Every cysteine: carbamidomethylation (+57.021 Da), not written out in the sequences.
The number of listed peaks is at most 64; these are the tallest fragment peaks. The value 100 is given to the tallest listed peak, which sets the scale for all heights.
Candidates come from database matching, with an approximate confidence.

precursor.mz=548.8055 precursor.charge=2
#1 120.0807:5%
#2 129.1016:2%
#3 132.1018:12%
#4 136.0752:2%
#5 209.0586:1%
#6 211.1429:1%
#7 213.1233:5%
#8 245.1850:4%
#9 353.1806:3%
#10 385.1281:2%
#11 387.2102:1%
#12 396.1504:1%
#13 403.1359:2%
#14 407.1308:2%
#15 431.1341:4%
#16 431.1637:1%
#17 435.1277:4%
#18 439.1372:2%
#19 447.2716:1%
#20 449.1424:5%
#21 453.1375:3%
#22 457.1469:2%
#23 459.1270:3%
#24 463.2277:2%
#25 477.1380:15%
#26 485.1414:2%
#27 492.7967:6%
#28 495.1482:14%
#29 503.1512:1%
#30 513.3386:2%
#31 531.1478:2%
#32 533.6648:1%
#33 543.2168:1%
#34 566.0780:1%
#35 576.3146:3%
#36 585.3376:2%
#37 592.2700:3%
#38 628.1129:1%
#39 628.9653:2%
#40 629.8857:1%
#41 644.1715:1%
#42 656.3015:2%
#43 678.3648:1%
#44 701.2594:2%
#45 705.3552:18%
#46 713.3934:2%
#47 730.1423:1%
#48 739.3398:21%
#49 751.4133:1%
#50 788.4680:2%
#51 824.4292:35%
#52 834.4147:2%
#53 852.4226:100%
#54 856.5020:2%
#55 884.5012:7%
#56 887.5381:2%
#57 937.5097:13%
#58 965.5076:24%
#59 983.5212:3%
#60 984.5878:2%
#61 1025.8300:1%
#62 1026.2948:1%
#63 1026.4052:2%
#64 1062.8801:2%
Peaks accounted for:
- 120.0807: Imm-F
- 132.1018: y1
- 211.1429: b2
- 245.1850: y2
- 353.1806: b6 2+
- 396.1504: int(HEE)
- 447.2716: b4
- 463.2277: int(PVHE)
- 543.2168: int(HEEF)
- 576.3146: b5
- 592.2700: int(PVHEE)
- 705.3552: b6
- 739.3398: int(PVHEEF)
- 824.4292: a7
- 834.4147: b7-H2O
- 852.4226: b7
- 937.5097: a8
- 965.5076: b8
- 983.5212: y8
Candidate: IPVHEEFIL
Chance of being right: 99%
Calculated monoisotopic mass: 1095.5964 Da; Precursor error: +0.0 ppm; Explained intensity: 67%; Cleavages seen: 7 of 8; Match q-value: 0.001; Protein: Lipid droplet-associated hydrolase (LDAH, Q9H6V9); Neutral mass: 1095.596 Da

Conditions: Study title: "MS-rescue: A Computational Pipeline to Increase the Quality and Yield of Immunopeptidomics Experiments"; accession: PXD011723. Derived from Homo sapiens. Protease: none. Measurements were performed with Orbitrap Fusion Lumos as the instrument.